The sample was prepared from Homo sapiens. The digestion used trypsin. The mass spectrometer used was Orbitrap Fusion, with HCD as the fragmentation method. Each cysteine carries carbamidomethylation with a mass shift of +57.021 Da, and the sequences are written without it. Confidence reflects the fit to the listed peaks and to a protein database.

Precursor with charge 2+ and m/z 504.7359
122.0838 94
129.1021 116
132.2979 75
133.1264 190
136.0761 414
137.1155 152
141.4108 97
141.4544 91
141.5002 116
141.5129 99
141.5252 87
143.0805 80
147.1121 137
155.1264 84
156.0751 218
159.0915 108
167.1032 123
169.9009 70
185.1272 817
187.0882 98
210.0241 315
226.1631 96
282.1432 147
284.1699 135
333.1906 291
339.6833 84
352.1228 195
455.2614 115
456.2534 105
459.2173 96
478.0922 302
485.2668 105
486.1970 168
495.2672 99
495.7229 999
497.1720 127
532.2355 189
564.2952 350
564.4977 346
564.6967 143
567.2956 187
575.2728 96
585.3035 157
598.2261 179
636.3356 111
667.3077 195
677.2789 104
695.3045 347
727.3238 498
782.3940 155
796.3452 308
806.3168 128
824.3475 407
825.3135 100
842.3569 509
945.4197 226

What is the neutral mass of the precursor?
1007.457 Da. Working: subtract the proton mass 1.00728 from the m/z, then multiply by 2.

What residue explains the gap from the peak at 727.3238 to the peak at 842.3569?
Gap of 115.0331 observed, consistent with residue mass 115.0269 for aspartate (D).

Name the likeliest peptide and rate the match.
R[+10.0083]DYSYER[+10.0083] (99%)

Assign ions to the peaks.
* 185.1272 = y1+
* 727.3238 = y5+
* 842.3569 = y6+
* 282.1432 = b2+
* 532.2355 = b4+
* 695.3045 = b5+
* 824.3475 = b6+
* 459.2173 = y3-H2O+
* 825.3135 = y6-NH3+
* 677.2789 = b5-H2O+
* 667.3077 = a5+
* 796.3452 = a6+
* 495.7229 = parent-H2O++
* 136.0761 = immonium Y